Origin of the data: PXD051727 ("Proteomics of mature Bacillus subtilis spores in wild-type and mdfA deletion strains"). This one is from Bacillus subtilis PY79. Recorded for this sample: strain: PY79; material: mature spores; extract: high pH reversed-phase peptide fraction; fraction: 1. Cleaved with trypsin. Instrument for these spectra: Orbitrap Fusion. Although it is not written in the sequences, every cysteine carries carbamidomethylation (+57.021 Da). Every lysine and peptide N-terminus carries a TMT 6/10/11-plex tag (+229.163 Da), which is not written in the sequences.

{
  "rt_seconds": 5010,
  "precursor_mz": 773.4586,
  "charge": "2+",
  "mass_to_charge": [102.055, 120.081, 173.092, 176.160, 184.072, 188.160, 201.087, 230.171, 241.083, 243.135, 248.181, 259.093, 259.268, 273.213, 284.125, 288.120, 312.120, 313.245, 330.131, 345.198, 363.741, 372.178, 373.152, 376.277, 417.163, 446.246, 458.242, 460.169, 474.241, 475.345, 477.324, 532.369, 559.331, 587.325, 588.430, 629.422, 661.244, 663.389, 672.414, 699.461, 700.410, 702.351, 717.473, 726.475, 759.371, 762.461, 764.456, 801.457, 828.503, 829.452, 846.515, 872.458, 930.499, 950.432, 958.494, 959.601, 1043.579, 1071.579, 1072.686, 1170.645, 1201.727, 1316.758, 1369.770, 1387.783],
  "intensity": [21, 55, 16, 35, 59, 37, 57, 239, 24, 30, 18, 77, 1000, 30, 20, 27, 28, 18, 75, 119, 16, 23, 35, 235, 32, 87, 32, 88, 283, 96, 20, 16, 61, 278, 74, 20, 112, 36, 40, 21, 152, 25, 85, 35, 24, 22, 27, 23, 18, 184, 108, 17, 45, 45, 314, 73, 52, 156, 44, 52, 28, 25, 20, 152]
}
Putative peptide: DELIEELVK
Reliability: 0.99
Runners-up: nothing close
Modified residues: only the fixed ones | Precursor error: -2.6 ppm | Intensity explained: 58% | Cleavages seen: 8 of 8 | Species: Bacillus subtilis
Peak identities: 376.277 y1, 475.345 y2, 588.430 y3, 717.473 y4, 846.515 y5, 959.601 y6, 1072.686 y7, 1201.727 y8, 345.198 b1, 474.241 b2, 587.325 b3, 700.410 b4, 829.452 b5, 958.494 b6, 1071.579 b7, 1170.645 b8, 699.461 y4-18, 828.503 y5-18, 446.246 a2, 559.331 a3, 672.414 a4, 801.457 a5, 930.499 a6, 1043.579 a7, 764.456 p-18(2+), 241.083 int(EE-18), 243.135 int(EL), 259.093 int(EE), 372.178 int(IEE), 102.055 immonium E, 230.171 tag ion